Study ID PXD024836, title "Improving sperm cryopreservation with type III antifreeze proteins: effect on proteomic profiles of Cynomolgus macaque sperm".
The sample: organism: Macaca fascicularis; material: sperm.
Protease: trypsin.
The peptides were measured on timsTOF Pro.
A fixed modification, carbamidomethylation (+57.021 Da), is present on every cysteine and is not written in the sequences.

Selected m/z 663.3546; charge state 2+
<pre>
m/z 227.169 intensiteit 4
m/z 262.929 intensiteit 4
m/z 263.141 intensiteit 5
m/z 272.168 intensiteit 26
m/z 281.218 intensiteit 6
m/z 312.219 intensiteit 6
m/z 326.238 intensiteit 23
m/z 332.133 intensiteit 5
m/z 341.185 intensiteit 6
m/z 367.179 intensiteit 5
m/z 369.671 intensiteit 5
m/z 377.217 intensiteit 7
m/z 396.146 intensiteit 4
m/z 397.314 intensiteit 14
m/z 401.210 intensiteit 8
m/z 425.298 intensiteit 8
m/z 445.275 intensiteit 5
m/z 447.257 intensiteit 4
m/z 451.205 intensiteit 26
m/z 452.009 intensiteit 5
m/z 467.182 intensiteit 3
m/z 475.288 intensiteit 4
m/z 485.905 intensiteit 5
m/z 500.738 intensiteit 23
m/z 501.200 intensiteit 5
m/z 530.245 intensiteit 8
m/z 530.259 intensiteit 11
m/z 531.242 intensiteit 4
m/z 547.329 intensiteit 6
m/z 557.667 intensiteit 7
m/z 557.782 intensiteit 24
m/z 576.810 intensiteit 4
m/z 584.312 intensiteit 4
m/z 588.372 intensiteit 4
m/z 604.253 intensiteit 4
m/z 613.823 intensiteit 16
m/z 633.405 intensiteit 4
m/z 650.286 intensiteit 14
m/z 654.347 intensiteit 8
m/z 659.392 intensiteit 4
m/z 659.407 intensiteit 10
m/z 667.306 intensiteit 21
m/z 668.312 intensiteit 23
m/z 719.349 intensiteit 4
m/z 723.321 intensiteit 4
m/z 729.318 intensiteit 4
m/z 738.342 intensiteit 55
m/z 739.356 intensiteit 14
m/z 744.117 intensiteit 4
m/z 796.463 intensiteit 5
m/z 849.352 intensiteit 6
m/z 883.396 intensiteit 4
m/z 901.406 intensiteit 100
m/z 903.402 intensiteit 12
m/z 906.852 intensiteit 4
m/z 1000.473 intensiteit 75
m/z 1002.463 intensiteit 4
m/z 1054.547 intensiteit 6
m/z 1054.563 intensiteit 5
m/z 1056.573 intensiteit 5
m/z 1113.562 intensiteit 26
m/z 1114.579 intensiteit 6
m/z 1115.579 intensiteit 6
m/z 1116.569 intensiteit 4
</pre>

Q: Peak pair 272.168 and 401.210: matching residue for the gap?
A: They sit 129.042 apart, and that matches glutamate (E) (residue mass 129.043).

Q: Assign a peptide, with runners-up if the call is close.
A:
  VLIVYAHEEPR 0.99

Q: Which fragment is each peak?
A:
272.168 y2
401.210 y3
530.259 y4
667.306 y5
738.342 y6
369.671 y6(2+)
901.406 y7
451.205 y7(2+)
1000.473 y8
500.738 y8(2+)
1113.562 y9
613.823 y10(2+)
326.238 b3
588.372 b5
659.407 b6
796.463 b7
1054.563 b9
650.286 y5-NH3
883.396 y7-H2O
654.347 precursor-H2O(2+)
396.146 int HEE
447.257 int IVYA
467.182 int AHEE
501.200 int YAHE

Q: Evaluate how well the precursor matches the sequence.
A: Compared with the calculated m/z (663.3642), the error amounts to -14.5 ppm.

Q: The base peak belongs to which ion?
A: m/z 901.406, ion y7, the last 7 residues (YAHEEPR), charge 1+.